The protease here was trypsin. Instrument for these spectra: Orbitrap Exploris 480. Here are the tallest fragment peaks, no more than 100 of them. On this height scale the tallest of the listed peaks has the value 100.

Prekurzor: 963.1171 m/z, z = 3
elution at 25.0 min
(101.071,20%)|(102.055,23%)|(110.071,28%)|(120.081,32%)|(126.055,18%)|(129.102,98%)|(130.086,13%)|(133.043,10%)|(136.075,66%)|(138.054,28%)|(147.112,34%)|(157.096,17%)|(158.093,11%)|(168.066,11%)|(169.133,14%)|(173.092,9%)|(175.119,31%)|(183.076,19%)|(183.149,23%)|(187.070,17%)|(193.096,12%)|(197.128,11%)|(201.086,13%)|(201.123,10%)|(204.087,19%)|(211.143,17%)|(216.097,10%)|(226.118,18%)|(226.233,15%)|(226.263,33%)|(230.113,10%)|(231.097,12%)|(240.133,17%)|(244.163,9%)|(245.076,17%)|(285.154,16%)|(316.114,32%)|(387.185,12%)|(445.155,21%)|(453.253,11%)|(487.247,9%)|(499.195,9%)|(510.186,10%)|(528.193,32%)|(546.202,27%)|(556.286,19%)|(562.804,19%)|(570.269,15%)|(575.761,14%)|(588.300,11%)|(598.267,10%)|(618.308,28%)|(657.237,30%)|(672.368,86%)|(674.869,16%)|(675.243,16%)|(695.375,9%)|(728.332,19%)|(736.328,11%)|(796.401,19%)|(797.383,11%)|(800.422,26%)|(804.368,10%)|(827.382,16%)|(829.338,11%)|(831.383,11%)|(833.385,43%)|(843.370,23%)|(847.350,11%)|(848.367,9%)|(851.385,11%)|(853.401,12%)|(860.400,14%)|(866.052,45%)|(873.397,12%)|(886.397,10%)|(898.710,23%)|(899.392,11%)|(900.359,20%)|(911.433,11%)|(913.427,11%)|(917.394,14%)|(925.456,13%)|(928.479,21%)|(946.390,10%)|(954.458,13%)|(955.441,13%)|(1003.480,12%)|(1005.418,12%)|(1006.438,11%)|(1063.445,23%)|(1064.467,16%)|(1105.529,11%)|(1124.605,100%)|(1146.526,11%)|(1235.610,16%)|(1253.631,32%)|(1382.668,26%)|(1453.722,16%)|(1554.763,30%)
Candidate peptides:
1. [Acetyl]-SADETEATASTQVTAEEPVQQPSVVDR: 0.99
Mods: acetylation on the N-terminus; Chemical formula: C118H191N33O51; Theoretical neutral mass: 2886.3367 Da; Intensity explained: 33%; Backbone bonds with an ion: 14 of 26; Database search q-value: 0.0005; Measured neutral mass: 2886.329 Da; Residues whose order the peaks leave open: S1-A2, A7-V13, P18-V19, P22-D26
Assignments: 101.071 immonium Q | 102.055 a1 | 158.093 y1-NH3 | 173.092 a2 | 175.119 y1 | 183.076 b2-H2O | 201.086 b2 | 316.114 b3 | 445.155 b4 | 528.193 b5-H2O | 546.202 b5 | 562.804 y10^2 | 657.237 b6-H2O | 672.368 y6 | 675.243 b6 | 800.422 y7 | 900.359 b9-H2O | 928.479 y8 | 1124.605 y10 | 1253.631 y11 | 1382.668 y12 | 1453.722 y13 | 1554.763 y14